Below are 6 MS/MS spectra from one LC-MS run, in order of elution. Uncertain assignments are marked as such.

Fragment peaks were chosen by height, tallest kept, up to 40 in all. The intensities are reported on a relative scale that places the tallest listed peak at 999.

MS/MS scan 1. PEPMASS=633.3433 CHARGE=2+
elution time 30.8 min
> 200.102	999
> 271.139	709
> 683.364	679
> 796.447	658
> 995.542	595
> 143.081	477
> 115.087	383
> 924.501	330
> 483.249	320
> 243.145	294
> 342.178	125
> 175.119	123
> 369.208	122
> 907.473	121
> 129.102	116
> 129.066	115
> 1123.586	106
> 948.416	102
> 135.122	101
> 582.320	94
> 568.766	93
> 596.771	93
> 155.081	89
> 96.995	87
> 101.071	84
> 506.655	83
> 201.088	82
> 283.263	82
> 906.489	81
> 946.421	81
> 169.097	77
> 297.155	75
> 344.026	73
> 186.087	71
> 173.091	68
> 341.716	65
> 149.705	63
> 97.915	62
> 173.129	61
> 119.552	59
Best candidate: unassigned

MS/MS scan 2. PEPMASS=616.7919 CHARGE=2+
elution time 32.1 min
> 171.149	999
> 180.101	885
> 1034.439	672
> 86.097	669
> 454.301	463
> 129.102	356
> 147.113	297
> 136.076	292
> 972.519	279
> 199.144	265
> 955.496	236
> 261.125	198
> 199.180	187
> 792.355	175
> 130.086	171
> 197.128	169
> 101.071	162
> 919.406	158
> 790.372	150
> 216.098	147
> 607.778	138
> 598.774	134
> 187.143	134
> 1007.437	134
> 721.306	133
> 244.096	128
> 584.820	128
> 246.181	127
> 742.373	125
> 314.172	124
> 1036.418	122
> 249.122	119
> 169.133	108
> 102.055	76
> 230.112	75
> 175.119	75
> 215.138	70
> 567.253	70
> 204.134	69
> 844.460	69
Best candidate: none found

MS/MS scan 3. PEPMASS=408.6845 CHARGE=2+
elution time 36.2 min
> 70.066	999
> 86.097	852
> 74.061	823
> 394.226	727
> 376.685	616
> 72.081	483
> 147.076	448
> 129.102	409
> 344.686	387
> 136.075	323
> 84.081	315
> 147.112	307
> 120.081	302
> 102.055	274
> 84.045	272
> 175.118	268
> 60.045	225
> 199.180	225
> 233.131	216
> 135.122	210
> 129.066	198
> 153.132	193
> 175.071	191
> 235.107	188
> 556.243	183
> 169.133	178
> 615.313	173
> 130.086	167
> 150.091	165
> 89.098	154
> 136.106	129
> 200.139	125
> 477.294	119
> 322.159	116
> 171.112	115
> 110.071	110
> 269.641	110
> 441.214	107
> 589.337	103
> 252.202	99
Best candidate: no confident match

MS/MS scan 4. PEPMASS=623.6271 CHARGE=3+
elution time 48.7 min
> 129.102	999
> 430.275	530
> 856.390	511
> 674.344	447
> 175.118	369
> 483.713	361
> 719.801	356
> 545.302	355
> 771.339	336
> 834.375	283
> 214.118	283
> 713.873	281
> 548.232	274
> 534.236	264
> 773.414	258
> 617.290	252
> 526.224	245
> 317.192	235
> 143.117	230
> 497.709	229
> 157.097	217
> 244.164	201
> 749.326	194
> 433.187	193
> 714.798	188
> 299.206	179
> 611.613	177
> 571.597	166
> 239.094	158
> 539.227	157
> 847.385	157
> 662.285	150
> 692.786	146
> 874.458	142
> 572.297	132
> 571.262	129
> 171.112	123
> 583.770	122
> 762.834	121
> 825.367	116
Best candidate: unassigned

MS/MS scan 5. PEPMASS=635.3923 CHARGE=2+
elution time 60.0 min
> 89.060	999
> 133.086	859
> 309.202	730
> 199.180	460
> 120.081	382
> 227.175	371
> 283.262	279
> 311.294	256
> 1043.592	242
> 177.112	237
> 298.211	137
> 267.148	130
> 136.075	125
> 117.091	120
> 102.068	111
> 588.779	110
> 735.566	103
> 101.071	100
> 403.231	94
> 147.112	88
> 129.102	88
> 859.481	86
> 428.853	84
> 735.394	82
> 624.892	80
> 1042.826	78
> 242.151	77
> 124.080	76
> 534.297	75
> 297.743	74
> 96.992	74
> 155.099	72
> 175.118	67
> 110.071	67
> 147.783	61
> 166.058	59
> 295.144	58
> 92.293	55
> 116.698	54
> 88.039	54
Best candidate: LLAITELLQQK, probability 0.60
Assigned peaks:
199.180  a2
227.175  b2
1043.592  y9
298.211  b3
101.071  Q immonium
403.231  y3
147.112  y1
129.102  y1-H2O
859.481  y7

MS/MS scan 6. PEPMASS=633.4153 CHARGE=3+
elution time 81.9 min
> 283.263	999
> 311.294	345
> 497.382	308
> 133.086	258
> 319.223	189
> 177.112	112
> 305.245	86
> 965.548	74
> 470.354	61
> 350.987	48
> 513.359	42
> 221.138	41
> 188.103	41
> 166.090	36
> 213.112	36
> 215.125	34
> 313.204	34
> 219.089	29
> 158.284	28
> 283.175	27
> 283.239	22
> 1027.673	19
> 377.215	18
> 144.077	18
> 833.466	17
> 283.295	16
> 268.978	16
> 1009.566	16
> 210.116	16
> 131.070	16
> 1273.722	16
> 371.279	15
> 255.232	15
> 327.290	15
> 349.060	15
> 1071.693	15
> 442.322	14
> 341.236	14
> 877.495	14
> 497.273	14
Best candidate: unknown

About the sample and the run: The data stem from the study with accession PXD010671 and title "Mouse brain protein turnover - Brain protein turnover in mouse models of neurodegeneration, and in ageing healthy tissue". Species sampled: Mus musculus. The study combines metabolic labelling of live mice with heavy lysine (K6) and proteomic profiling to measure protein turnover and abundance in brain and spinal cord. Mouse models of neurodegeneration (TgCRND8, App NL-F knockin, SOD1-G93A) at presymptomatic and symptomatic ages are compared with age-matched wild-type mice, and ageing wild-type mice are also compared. Experimental condition: medium: heavy lysine (13C6-lysine) diet. Proteins were proteolysed with trypsin. MS/MS on Q Exactive, fragmentation by HCD.